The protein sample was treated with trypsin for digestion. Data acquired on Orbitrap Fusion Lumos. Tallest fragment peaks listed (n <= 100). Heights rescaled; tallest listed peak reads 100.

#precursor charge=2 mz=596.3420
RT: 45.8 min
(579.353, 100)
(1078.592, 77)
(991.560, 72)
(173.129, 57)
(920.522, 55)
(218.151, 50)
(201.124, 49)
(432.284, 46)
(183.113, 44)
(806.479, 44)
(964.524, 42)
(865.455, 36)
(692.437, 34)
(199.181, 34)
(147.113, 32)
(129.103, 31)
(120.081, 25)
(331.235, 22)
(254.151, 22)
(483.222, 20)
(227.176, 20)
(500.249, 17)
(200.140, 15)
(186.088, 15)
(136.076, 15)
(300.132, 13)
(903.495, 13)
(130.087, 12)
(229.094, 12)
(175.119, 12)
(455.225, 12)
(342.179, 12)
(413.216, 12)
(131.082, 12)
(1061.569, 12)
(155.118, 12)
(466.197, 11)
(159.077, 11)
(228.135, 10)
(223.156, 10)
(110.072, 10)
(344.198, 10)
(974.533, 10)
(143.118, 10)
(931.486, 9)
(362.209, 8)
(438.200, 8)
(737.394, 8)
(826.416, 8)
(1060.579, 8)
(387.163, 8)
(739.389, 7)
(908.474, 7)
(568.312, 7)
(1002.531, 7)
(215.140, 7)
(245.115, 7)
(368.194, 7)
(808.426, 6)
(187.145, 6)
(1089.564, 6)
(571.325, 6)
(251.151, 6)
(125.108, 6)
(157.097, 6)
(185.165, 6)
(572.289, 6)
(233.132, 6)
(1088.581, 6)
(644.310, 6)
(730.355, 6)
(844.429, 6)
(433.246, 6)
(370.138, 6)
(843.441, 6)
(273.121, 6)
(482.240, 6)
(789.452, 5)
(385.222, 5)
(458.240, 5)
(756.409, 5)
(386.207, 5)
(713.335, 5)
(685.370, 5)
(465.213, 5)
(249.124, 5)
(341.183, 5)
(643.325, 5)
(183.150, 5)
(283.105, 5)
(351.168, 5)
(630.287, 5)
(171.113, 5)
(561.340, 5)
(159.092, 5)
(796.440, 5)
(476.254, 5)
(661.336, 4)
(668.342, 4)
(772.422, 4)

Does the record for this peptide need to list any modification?
No.

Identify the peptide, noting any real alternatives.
{"LSANNIFTIAK": "99%"}

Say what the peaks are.
* 120.081 = immonium F
* 129.103 = y1-H2O
* 130.087 = y1-NH3
* 131.082 = internal SA-CO
* 147.113 = y1
* 159.077 = internal SA
* 173.129 = a2
* 183.113 = b2-H2O
* 186.088 = internal AN
* 187.145 = internal TI-CO
* 200.140 = y2-H2O
* 201.124 = b2
* 215.140 = internal TI
* 218.151 = y2
* 228.135 = internal NI
* 229.094 = internal NN
* 249.124 = internal FT
* 254.151 = b3-H2O
* 273.121 = internal SAN
* 300.132 = internal ANN
* 331.235 = y3
* 342.179 = internal NNI
* 344.198 = internal IFT-H2O
* 362.209 = internal IFT
* 368.194 = b4-H2O
* 386.207 = b4
* 387.163 = internal SANN
* 413.216 = internal ANNI
* 432.284 = y4
* 433.246 = internal FTIA
* 476.254 = internal NIFT
* 482.240 = b5-H2O
* 483.222 = b5-NH3
* 500.249 = b5
* 561.340 = y5-H2O
* 579.353 = y5
* 692.437 = y6
* 789.452 = y7-NH3
* 806.479 = y7
* 843.441 = b8-H2O
* 844.429 = b8-NH3
* 903.495 = y8-NH3
* 920.522 = y8
* 974.533 = b9
* 991.560 = y9
* 1060.579 = y10-H2O
* 1061.569 = y10-NH3
* 1078.592 = y10

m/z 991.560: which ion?
m/z 991.560 corresponds to y9, i.e. the last 9 residues (ANNIFTIAK), charge 1+.